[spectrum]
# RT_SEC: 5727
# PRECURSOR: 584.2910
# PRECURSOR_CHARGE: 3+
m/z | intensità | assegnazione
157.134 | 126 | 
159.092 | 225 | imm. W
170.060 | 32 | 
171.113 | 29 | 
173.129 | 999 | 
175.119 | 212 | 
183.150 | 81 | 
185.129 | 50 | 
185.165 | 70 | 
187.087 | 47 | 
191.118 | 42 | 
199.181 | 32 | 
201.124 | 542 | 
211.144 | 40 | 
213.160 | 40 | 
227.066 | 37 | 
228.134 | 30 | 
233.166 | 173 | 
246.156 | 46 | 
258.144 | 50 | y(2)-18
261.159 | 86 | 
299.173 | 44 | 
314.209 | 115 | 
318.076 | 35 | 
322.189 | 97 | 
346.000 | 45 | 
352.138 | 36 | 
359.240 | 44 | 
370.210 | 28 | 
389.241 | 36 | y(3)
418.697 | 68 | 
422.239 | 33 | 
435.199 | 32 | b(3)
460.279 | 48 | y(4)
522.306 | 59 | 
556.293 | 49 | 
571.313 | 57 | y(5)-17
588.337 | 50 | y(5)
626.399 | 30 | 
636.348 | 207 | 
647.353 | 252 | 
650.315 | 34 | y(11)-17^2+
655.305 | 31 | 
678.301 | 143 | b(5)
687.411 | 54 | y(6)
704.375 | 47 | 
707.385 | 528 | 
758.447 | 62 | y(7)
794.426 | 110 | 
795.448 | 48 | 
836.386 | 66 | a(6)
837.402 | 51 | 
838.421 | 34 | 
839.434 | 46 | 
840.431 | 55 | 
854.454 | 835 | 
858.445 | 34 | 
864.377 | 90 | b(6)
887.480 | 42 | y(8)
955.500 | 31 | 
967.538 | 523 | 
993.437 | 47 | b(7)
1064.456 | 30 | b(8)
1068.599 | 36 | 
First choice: YRDWGWEAVQALEK
Confidence in the match: 90%
Modifications: none; Explained intensity: 15%; Cleavages seen: 8 of 13

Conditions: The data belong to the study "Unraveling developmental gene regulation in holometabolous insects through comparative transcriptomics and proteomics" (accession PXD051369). The sample was sourced from Bombyx mori. The sample: material: whole animal; time: egg, freshly laid (white); stage: egg. The proteins had been digested by trypsin. Mass spectrometer: Orbitrap Exploris 480. Fragmentation method: HCD.